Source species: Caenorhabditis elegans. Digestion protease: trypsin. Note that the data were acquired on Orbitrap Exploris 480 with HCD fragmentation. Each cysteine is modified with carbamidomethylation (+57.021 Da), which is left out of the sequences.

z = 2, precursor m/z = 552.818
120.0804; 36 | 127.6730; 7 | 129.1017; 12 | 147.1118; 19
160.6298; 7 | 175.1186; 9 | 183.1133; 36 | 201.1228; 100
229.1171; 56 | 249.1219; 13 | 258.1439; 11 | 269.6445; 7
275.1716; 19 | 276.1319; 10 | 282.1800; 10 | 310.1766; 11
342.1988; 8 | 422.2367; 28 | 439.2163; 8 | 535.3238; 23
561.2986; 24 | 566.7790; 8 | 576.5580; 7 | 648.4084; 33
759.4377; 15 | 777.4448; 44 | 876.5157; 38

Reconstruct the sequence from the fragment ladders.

The neutral mass calculated from the precursor m/z 552.818 and charge 2+ is 1103.621 Da.

y ions, from the C-terminus, starting at water plus a proton (19.018):
y1 147.1118: +128.0940 = K
y2 275.1716: +128.0598 = Q
y3 422.2367: +147.0651 = F
y4 535.3238: +113.0871 = L/I
y5 648.4084: +113.0846 = L/I
y6 777.4448: +129.0364 = E
y7 876.5157: +99.0709 = V
What remains between the final y ion and the whole peptide (MH+)? 228.11 = a gap (could be D + L/I, or E + V, or M + P, in either order)

Putting the steps together: (228.11 Da)VELLFQK. This is not a full sequence. I and L are not distinguished.

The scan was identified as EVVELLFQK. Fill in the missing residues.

Gap 228.11 -> EV (228.111)
The peptide's calculated mass is 1103.623 Da.

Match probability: 99%
Marked peaks:
y1 +K 147.1118
y2 +Q 275.1716
y3 +F 422.2367
y4 +L 535.3238
y5 +L 648.4084
y6 +E 777.4448
y7 +V 876.5157
b2 +EV 229.1171
y1-H2O 129.1017
y2-NH3 258.1439
y6-H2O 759.4377
b3-H2O 310.1766
b4-H2O 439.2163
a2 201.1228
internal FQ 276.1319
internal VEL 342.1988
imm F 120.0804